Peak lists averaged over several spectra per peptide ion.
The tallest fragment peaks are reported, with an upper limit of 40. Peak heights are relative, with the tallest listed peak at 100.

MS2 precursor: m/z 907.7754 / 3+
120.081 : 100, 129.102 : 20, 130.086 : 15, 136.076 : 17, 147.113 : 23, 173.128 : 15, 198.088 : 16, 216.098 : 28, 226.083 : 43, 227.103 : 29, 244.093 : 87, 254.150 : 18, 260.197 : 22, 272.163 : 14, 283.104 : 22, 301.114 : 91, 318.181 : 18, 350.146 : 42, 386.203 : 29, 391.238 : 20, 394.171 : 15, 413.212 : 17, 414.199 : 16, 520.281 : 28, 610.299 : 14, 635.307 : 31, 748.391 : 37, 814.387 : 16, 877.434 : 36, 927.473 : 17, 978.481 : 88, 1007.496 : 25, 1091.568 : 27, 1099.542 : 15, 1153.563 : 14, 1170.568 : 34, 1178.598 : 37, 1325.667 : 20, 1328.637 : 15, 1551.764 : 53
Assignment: N(+0.98)QGLFFPHDLPEFSLTEIDEMLK - confident, 99%
Mods: deamidation on N1
Formula: C125H185N27O39S
Monoisotopic mass: 2720.3044 Da
Intensity explained: 83%
Residues whose order the peaks leave open: N1-Q2, P7-L10, P11-E12
Peak identities: 147.113 is y1 +K, 260.197 is y2 +L, 391.238 is y3 +M, 520.281 is y4 +E, 635.307 is y5 +D, 748.391 is y6 +I, 877.434 is y7 +E, 978.481 is y8 +T, 1091.568 is y9 +L, 1178.598 is y10 +S, 1325.667 is y11 +F, 1551.764 is y13 +PE, 1007.496 is y17²⁺, 244.093 is b2 +N(+0.98)Q, 301.114 is b3 +G, 414.199 is b4 +L, 1170.568 is b10, 129.102 is y1-H2O, 130.086 is y1-NH3, 226.083 is b2-H2O, 283.104 is b3-H2O, 216.098 is a2, 386.203 is a4, 227.103 is internal-PE, 318.181 is internal-GLF, 350.146 is internal-PHD, 120.081 is imm. F

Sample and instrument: The specimen is from Escherichia coli. Fragmentation: HCD.